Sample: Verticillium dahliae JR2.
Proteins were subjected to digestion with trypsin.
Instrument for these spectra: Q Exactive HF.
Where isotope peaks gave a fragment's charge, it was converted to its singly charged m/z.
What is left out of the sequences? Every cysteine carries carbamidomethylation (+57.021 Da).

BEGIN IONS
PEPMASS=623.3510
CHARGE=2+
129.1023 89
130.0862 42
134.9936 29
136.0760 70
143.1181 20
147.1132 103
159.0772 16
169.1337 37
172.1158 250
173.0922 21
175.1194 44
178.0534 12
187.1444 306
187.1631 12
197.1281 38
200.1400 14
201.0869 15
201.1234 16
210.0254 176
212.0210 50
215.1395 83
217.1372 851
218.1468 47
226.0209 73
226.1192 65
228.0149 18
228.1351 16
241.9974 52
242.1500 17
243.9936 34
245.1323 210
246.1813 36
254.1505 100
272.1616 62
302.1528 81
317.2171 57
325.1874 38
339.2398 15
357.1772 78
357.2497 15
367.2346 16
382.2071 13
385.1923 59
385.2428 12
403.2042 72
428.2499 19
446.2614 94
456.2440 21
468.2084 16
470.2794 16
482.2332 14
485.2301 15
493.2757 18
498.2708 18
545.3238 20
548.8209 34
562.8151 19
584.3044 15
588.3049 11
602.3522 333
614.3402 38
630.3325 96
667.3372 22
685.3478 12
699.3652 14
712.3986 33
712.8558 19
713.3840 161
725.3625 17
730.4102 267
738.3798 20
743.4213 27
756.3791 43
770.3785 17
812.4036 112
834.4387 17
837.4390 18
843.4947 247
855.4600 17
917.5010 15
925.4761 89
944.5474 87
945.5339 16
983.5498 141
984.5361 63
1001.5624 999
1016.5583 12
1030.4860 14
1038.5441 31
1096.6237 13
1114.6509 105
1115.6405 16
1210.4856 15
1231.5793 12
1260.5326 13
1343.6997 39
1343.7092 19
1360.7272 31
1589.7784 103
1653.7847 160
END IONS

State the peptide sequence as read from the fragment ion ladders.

Precursor m/z = 623.3510, charge = 2+, neutral mass = 1244.687 Da.

The y-ion series, read from the C-terminus, with a start of 19.018 (water plus a proton):
y1 147.1132: +128.0954 = K
y2 246.1813: +99.0681 = V
y3 317.2171: +71.0358 = A
y4 446.2614: +129.0443 = E
y5 545.3238: +99.0624 = V
y6 602.3522: +57.0284 = G
y7 730.4102: +128.0580 = Q
y8 843.4947: +113.0845 = L/I
y9 944.5474: +101.0527 = T
y10 1001.5624: +57.0150 = G
y11 1114.6509: +113.0885 = L/I
Subtract the last y ion from the whole peptide (MH+): 131.04 = M

b series from the N-terminal end, starting value H+ (1.007):
b2 245.1323: +244.1250 = a gap that fits F + P, or L/I + M (order open)
b3 302.1528: +57.0205 = G
b4 403.2042: +101.0514 = T

The matching sequence is MLGTLQGVEAVK, which has a calculated mass of 1244.680 Da. Note that the steps do not separate L from I.

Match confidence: probable
Marked peaks: 1001.5624: y10, 217.1372: a2, 602.3522: y6, 187.1444: int. TL-28, 730.4102: y7, 843.4947: y8, 245.1323: b2, 713.3840: y7-17, 983.5498: y10-18, 1114.6509: y11, 147.1132: y1, 254.1505: int. LGT-18, 446.2614: y4, 129.1023: y1-18, 944.5474: y9, 215.1395: int. TL, 302.1528: b3, 357.1772: int. GVEA, 403.2042: b4, 984.5361: y10-17, 272.1616: int. LGT, 385.1923: b4-18, 317.2171: y3, 130.0862: y1-17, 197.1281: int. TL-18, 614.3402: prec-18(2+), 246.1813: y2, 548.8209: y11-18(2+), 712.3986: y7-18, 173.0922: int. EA-28, 545.3238: y5, 428.2499: y4-18, 498.2708: b5-18, 242.1500: int. LQ, 159.0772: int. GT, 201.0869: int. EA, 385.2428: int. LGTL